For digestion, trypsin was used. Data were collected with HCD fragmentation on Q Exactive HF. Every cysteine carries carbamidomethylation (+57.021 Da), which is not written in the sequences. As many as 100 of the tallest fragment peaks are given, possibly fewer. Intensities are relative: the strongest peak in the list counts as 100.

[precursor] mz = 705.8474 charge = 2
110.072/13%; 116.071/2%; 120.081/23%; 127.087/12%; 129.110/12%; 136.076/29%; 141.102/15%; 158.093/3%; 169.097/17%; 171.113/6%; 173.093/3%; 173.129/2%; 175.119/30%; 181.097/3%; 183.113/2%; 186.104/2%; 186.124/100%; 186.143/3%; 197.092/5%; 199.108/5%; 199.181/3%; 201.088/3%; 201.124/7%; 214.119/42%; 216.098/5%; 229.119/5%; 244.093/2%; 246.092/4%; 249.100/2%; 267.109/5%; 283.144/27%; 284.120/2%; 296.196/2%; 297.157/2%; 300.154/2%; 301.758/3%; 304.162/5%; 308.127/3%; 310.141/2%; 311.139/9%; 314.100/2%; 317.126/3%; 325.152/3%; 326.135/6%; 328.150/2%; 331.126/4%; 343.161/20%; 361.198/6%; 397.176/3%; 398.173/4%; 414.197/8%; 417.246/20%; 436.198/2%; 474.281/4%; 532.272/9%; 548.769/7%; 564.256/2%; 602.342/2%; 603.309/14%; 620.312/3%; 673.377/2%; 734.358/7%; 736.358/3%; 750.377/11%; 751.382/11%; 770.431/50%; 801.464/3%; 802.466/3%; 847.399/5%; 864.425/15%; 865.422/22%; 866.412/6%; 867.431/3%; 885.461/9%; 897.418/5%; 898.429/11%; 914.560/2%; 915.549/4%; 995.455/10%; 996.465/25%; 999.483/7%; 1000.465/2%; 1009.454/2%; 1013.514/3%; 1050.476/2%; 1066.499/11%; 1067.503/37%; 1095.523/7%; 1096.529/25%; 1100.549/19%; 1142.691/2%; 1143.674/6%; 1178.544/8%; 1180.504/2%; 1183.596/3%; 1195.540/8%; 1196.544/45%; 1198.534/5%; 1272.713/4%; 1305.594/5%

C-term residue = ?
R = arginine.

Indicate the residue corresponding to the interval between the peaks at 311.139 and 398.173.
Delta = 87.034; match: serine (S) (residue mass 87.032).

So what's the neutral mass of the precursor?
Evaluating 2 × (m/z − 1.00728) gives 1409.680 Da.

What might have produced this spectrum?
FYSQDPAQIWR [confident, 99%]

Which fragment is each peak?
imm(F) (120.08) | imm(Y) (136.08) | y1-NH3 (158.09) | y1 (175.12) | a2 (283.14) | int. PAQ (297.16) | b2 (311.14) | int. SQD (331.13) | y2 (361.20) | b3 (398.17) | y3 (474.28) | y4 (602.34) | y5 (673.38) | y6 (770.43) | y7 (885.46) | y8 (1013.51) | y9 (1100.55)

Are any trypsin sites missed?
No.